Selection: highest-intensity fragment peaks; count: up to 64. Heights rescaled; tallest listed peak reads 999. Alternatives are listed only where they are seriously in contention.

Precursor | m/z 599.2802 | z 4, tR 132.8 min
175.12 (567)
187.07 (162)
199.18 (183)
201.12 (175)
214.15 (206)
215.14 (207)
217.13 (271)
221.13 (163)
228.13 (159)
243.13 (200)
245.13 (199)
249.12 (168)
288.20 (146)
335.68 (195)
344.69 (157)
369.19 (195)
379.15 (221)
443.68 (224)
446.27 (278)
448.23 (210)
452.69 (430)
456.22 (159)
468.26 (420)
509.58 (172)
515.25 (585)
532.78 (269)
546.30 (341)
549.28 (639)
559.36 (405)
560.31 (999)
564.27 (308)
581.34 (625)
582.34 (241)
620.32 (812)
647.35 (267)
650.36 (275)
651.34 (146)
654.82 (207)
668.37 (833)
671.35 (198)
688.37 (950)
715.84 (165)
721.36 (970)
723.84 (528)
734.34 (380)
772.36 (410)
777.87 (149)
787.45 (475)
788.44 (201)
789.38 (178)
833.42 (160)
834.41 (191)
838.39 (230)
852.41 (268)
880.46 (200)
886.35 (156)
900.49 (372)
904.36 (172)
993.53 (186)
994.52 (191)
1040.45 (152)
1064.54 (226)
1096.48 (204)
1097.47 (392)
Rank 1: RPDVISPGGNAYGEEMTATC[Carbamidomethyl]LR - 90%
Elemental formula: C99H160N30O35S2
Calculated monoisotopic mass: 2393.1104 Da
Error: -7.8 ppm
Cleavages seen: 12 of 21
Neutral mass: 2393.092 Da
Residues the ladder does not order: R1-D3, P7-A11, Y12-E15
Identified fragments: 175.12: y1 | 288.20: y2 | 369.19: b3 | 448.23: y3 | 468.26: b4 | 532.78: b11++ | 549.28: y4 | 581.34: b5 | 620.32: y5 | 650.36: b6-H2O | 651.34: b6-NH3 | 668.37: b6 | 721.36: y6 | 852.41: y7 | 1064.54: b11

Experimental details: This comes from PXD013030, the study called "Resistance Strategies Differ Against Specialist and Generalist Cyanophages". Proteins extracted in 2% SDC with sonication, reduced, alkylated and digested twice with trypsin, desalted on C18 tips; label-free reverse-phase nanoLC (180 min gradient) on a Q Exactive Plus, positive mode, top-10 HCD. Experimental condition: organism: Synechococcus; treatment: cyanophage infection. Protein cleavage by trypsin. Precursors were fragmented using HCD.